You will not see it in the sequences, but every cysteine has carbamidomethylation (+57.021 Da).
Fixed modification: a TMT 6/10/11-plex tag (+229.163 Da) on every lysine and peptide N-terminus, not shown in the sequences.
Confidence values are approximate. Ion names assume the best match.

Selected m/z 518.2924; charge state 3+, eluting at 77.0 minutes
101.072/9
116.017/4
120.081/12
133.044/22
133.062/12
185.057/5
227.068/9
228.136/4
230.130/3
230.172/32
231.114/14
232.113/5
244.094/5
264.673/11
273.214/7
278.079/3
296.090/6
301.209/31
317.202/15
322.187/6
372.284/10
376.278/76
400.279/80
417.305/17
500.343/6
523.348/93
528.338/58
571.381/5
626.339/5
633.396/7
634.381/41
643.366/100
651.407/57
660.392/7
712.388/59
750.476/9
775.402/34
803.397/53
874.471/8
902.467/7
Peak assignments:
- imm(Q), 101.072
- imm(F), 120.081
- imm(C(cam)), 133.044
- internal VQ, 228.136
- whole tag, 230.172
- internal QD, 244.094
- a1, 273.214
- b1, 301.209
- a2, 372.284
- y1, 376.278
- b2, 400.279
- a3, 500.343
- y2, 523.348
- b3, 528.338
- b4-NH3, 626.339
- y3-H2O, 633.396
- y3-NH3, 634.381
- b4, 643.366
- y3, 651.407
- y4, 750.476
- a5, 775.402
- b5, 803.397
- a6, 874.471
- b6, 902.467
Sequence: AVQDCVQFK - 99%
Mods: only the fixed ones; Theoretical neutral mass: 1551.8485 Da; Precursor mass error: +4.4 ppm; Explained intensity: 81%; Measured neutral mass: 1551.855 Da

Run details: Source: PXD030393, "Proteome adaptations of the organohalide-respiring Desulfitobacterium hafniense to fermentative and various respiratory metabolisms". The sample derives from Desulfitobacterium hafniense DCB-2. Protease used: trypsin. Instrument used: Orbitrap Fusion Lumos. Fragmentation used: HCD.